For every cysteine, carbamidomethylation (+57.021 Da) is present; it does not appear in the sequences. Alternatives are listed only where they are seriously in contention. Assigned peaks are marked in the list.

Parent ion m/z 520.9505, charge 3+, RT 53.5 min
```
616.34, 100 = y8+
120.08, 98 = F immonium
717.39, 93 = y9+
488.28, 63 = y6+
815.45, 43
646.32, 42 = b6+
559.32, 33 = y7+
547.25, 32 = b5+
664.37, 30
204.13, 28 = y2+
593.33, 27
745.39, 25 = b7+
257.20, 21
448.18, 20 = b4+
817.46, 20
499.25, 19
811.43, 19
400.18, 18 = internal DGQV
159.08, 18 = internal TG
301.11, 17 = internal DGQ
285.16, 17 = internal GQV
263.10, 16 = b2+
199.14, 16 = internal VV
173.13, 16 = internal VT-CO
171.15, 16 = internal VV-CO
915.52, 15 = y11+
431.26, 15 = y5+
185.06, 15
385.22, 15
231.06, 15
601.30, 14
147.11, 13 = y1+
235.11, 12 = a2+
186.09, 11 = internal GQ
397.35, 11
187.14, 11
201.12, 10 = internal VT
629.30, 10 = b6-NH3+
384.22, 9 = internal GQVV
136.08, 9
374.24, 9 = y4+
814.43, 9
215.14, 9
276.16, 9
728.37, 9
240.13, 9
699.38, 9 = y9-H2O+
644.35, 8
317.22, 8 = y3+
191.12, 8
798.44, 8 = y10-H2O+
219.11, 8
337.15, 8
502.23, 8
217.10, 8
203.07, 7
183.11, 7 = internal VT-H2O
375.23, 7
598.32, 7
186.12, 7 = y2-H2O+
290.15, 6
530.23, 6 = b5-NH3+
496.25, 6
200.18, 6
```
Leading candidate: FDGQVVVVTGAGGGLGK
Probability: 99%
Alternatives: none
Modifications: none | Molecular formula: C69H113N19O22 | Theoretical neutral mass: 1559.8308 Da | Share of listed intensity explained: 67% | Bond coverage: 14 of 16 | Source protein: Peroxisomal hydratase-dehydrogenase-epimerase (SMACR_09269, A0A8S8ZHD1) | Taxon: Sordaria macrospora | Precursor neutral mass: 1559.830 Da

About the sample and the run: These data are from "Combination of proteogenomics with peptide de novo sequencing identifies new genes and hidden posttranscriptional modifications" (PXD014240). The sample derives from Sordaria macrospora. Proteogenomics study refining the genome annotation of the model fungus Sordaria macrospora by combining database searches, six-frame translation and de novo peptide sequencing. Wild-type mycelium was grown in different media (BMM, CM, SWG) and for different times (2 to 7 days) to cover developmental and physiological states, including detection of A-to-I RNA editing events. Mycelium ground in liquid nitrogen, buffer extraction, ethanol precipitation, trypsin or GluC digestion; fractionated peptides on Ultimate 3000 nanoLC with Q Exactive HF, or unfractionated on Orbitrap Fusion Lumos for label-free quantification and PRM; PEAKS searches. The peptides come from proteins digested with trypsin.